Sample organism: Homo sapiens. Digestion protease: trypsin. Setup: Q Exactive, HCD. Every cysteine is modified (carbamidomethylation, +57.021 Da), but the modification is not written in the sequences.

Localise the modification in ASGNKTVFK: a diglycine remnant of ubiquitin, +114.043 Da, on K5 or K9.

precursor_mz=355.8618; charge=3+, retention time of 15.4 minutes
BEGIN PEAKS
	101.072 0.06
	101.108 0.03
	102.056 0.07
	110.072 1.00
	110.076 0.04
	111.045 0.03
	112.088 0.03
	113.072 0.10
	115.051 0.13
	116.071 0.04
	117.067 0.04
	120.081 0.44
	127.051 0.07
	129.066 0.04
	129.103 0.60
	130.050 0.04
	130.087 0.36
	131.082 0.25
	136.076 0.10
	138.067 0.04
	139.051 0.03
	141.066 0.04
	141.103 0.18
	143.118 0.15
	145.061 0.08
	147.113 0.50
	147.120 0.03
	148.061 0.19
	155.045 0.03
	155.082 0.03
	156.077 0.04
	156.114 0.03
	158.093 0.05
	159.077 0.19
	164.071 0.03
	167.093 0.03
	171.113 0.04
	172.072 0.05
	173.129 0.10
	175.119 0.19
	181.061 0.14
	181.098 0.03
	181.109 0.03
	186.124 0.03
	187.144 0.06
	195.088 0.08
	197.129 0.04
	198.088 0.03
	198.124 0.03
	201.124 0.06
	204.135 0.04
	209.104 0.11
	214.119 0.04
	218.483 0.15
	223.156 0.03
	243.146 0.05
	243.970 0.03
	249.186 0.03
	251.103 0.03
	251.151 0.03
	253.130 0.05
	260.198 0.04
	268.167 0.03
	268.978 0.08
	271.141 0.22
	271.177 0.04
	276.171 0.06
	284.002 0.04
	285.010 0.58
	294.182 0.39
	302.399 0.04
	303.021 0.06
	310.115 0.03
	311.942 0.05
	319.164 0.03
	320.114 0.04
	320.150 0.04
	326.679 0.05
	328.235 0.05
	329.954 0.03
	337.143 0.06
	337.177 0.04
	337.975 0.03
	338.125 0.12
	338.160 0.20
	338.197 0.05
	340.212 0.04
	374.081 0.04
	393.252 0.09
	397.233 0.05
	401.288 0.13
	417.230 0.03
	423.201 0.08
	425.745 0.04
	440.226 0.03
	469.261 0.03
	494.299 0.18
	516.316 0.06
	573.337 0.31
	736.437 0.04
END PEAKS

The modification lies on K5, hence ASGNK[GG]TVFK. There is a fit between y1 at 147.113, y2 at 294.182 and y4 at 494.299 and K5, and none between y1 at 147.113, y2 at 294.182 and y4 at 494.299 and K9.

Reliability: secure, 99%
Fragment matches: 101.108 is imm(K) | 120.081 is imm(F) | 129.103 is y1-H2O | 130.087 is y1-NH3 | 131.082 is a2 | 141.066 is b2-H2O | 147.113 is y1 | 159.077 is b2 | 197.129 is y3++ | 198.088 is b3-H2O | 276.171 is y2-H2O | 294.182 is y2 | 393.252 is y3 | 417.230 is y6-NH3++ | 425.745 is y6++ | 494.299 is y4 | 736.437 is y5